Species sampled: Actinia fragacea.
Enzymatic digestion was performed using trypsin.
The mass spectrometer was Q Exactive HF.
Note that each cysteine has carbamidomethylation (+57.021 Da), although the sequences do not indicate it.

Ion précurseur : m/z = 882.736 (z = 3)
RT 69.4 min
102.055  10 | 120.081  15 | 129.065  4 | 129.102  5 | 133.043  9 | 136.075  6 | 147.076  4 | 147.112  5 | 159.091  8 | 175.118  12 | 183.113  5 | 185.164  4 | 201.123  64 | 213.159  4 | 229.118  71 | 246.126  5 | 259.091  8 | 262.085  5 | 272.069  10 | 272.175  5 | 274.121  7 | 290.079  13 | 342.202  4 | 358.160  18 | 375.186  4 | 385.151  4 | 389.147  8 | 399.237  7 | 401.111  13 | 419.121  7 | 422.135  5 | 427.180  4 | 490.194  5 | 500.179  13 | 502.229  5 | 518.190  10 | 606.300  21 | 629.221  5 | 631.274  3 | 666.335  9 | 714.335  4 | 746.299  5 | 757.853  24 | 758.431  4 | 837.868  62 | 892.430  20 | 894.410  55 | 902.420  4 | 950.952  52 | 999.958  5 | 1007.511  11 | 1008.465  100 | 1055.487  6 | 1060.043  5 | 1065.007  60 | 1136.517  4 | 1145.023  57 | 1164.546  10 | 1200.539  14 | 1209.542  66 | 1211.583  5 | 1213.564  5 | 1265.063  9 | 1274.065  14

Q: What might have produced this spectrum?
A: VEECLDLLCSTDRYPEAAFMAR
Confidence in the match: 0.99
Other possibilities: none in contention

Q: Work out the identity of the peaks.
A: 102.055: E immonium, 120.081: F immonium, 133.043: C(cam) immonium, 136.075: Y immonium, 175.118: y1, 201.123: a2, 229.118: b2, 246.126: CL-CO internal, 259.091: EE internal, 262.085: EC-CO internal, 272.069: EC-H2O internal, 274.121: CL internal, 290.079: EC internal, 342.202: LDL internal, 358.160: b3, 389.147: CLD internal, 401.111: EEC-H2O internal, 419.121: EEC internal, 490.194: a4, 500.179: b4-H2O, 502.229: CLDL internal, 518.190: b4, 606.300: y10^2, 631.274: b5, 666.335: y6, 714.335: y12^2, 746.299: b6, 757.853: y13^2, 837.868: y14^2, 892.430: y8, 894.410: y15^2, 950.952: y16^2, 999.958: y17-NH3^2, 1008.465: y17^2, 1055.487: y9, 1065.007: y18^2, 1136.517: y19-NH3^2, 1145.023: y19^2, 1200.539: y20-H2O^2, 1209.542: y20^2, 1211.583: y10, 1265.063: y21-H2O^2, 1274.065: y21^2